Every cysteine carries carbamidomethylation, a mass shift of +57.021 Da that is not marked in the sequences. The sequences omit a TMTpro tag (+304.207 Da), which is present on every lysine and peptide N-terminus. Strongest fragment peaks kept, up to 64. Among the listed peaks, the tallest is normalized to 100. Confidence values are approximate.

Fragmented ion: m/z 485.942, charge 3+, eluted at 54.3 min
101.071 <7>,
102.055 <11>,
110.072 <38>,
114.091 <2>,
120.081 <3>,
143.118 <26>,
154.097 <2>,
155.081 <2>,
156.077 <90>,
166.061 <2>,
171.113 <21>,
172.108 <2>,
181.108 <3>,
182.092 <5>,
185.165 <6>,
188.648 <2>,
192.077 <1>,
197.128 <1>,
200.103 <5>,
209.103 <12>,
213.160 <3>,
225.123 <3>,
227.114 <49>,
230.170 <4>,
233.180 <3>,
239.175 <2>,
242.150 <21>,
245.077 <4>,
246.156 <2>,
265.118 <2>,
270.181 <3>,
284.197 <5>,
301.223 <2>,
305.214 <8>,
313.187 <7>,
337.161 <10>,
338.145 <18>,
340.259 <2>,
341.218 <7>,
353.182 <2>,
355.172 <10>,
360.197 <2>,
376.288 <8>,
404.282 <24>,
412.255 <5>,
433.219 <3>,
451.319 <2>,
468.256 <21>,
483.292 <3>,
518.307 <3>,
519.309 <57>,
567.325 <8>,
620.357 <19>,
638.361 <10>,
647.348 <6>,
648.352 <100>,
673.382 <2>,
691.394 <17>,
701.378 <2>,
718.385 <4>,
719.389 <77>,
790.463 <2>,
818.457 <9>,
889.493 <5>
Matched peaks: 101.071 imm Q, 102.055 imm E, 110.072 imm H, 143.118 internal-AV-CO, 156.077 y1, 171.113 internal-AV, 172.108 internal-QA-CO, 185.165 internal-VL-CO, 200.103 internal-QA, 209.103 y2-H2O, 213.160 internal-VL, 227.114 y2, 242.150 internal-LQ, 245.077 internal-DE, 270.181 internal-VAV, 284.197 internal-AVL, 305.214 tag ion, 313.187 internal-LQA, 337.161 y3-H2O, 338.145 y3-NH3, 341.218 internal-VLQ, 355.172 y3, 376.288 a1, 404.282 b1, 412.255 internal-AVLQ, 468.256 y4, 519.309 b2, 567.325 y5, 620.357 a3, 638.361 y6, 648.352 b3, 691.394 a4, 701.378 b4-H2O, 719.389 b4, 790.463 a5, 818.457 b5, 889.493 b6
Possible sequences:
  VDEAVAVLQAH [0.99]
Calculated monoisotopic mass: 1454.8054 Da; Backbone bonds with an ion: 10 of 10; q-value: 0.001; Neutral mass: 1454.804 Da; Cleavage: one end was not made by the enzyme; Residues the ladder does not order: none

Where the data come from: Origin (species): Homo sapiens. The sample: strain: HEK293; material: cells; fraction: 8. The proteins had been digested by trypsin. Instrument: Q Exactive, HCD.